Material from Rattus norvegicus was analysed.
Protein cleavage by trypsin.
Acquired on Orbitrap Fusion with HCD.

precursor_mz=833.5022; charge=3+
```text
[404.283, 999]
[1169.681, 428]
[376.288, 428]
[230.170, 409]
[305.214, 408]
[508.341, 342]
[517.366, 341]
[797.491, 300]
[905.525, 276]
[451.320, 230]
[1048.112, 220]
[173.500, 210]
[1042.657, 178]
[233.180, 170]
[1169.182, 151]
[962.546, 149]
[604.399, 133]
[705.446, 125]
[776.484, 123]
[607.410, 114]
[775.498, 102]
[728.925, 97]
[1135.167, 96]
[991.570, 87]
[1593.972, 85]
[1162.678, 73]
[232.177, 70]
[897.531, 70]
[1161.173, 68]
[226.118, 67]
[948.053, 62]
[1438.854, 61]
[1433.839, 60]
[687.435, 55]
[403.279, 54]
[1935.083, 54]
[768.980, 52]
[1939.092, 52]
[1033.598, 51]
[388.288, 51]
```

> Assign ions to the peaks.
PQ internal (226.12), tag ion (305.21), a1 (376.29), b1 (404.28), y1 (451.32), y2 (508.34), b2 (517.37), b3 (604.40), y3 (607.41), b4-18 (687.44), b4 (705.45), b11^2 (728.93), y12^2 (768.98), y5 (775.50), b5 (776.48), y13^2 (797.49), y15^2 (897.53), b6 (905.53), y16^2 (948.05), b7 (962.55), y17^2 (991.57), y8 (1042.66), y18^2 (1048.11), y13 (1593.97)

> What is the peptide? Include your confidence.
[+304.2071]-VLSTAEGPQLRPLGPAVGK[+304.2071]
ID confidence: high

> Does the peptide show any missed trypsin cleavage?
It has none.

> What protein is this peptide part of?
KN motif and ankyrin repeat domain-containing protein 2 (Kank2, D3ZD05), residues 534 to 552; number of other genes with the same peptide: 1.